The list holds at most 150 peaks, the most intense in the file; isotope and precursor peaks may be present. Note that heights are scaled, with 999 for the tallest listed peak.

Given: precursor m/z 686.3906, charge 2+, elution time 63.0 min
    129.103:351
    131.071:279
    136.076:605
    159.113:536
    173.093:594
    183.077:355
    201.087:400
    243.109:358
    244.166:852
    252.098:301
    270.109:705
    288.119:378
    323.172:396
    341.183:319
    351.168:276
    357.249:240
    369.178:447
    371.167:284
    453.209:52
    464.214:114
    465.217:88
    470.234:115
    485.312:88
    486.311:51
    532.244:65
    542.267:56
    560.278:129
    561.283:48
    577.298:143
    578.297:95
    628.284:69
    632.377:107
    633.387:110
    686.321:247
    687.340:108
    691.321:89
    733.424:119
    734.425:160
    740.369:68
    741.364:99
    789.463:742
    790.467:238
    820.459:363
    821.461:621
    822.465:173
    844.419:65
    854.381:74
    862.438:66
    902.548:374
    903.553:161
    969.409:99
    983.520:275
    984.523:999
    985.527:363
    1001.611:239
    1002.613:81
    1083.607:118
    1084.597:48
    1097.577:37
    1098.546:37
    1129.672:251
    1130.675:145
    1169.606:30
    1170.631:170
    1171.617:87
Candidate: NQQVLPQLYIR - almost certain
Modifications: none; Elemental formula: C62H102N18O17; Monoisotopic mass: 1370.7670 Da; Precursor error: -0.3 ppm; Matched intensity: 23%; Bonds covered: 4 of 10; Source protein: Pv-fam-g protein (PF3D7_1455300, Q8IKS5); Species: Plasmodium falciparum; Observed mass: 1370.767 Da; Order not fixed by the main ion series: N1-Q2, P6-R11
Assigned peaks: 136.076 imm(Y), 243.109 b(2), 371.167 b(3), 453.209 b(4)-NH3, 470.234 b(4), 789.463 y(6), 790.467 y(6) isotope, 902.548 y(7), 903.553 y(7) isotope, 1001.611 y(8), 1002.613 y(8) isotope, 1129.672 y(9), 1130.675 y(9) isotope
Probably co-isolated: EASVYSTFQLPK, charge 2, m/z 685.35; its peaks: 201.087 b(2), 244.166 y(2), 288.119 b(3), 357.249 y(3), 485.312 y(4), 632.377 y(5), 733.424 y(6), 820.459 y(7), 983.520 y(8)

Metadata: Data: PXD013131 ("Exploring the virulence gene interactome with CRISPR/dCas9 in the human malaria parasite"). The sample comes from Plasmodium falciparum 3D7. Conditions of this sample: strain: 3D7. The digesting enzyme was trypsin. Instrument used: Q Exactive HF-X. Fragmentation used: HCD.